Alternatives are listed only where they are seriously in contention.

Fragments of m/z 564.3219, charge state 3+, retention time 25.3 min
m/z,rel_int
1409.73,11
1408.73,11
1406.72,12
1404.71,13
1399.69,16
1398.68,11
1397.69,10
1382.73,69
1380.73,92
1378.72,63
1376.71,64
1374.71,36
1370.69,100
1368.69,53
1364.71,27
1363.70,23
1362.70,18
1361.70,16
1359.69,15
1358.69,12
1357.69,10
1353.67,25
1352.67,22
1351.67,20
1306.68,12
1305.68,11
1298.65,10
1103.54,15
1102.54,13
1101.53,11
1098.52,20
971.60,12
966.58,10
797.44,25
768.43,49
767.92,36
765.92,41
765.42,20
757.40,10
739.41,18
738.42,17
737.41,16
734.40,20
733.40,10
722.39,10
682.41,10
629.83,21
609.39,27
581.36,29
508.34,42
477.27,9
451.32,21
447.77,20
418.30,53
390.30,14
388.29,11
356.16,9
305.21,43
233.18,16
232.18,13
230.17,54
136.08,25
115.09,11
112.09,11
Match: (+304.21)-LYTDRETGK(+304.21)
How sure: near certain
Close rivals: none
Modified residues: a TMTpro tag on the N-terminus and a TMTpro tag on K9
Monoisotopic mass: 1689.9547 Da
Error: -6.4 ppm
Matched intensity: 21%
Bonds covered: 8 of 8
Protein match: RNA-binding protein FUS (FUS, P35637)
Residues: 324-332
Protein's organism: Homo sapiens
Observed mass: 1689.944 Da
Stretches of unproven order: none
Peak assignments:
mz,ion
418.30,b1+
305.21,intact tag
508.34,y2+
581.36,b2+
609.39,y3+
136.08,imm(Y)
797.44,b4+
451.32,y1+
447.77,y5++
390.30,a1+
112.09,imm(R-NH3)
682.41,b3+
477.27,b5++

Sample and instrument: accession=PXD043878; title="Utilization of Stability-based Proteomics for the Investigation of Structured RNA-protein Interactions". Sample: Homo sapiens. Sample conditions: strain: LNCaP; material: nuclear lysate. Digestion protease: trypsin. Tandem mass spectra were obtained on Orbitrap Exploris 480 by means of HCD fragmentation.